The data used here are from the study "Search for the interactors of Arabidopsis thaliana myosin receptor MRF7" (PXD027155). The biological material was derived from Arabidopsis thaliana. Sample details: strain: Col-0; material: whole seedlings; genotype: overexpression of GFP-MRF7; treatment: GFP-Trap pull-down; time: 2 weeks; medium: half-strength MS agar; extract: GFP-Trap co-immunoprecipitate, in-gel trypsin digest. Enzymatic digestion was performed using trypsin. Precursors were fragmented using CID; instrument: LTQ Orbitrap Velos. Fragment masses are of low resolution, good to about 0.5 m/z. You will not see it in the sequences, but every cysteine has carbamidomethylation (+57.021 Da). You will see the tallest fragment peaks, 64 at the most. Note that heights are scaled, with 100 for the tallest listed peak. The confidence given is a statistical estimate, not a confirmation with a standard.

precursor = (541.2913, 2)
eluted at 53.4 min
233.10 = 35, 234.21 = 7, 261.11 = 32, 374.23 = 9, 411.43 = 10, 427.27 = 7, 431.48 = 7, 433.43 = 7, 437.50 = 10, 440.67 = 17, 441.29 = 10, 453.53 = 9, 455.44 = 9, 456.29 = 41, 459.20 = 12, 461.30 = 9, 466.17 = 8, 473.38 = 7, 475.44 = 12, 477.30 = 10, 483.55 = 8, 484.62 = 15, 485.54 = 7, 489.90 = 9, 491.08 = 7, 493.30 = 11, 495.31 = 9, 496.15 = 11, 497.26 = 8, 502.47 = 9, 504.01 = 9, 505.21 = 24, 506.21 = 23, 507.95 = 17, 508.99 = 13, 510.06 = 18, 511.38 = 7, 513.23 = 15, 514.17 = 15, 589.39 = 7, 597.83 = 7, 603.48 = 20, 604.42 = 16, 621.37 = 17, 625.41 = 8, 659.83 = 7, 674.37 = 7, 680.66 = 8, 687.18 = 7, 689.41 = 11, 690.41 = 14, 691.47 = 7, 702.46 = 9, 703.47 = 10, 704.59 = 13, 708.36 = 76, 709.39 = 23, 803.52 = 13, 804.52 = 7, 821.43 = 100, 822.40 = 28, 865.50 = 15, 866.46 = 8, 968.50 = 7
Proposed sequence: LFISQCVSK - very strong
Modifications: only the fixed ones; Molecular formula: C48H80N12O14S; Cleavages seen: 5 of 8; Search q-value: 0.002
Peaks accounted for:
493.30: y4
621.37: y5 +Q
708.36: y6 +S
821.43: y7 +I
411.43: y7 2+
968.50: y8 +F
261.11: b2 +LF
374.23: b3 +I
461.30: b4 +S
589.39: b5 +Q
233.10: a2
709.39: y6 isotope
822.40: y7 isotope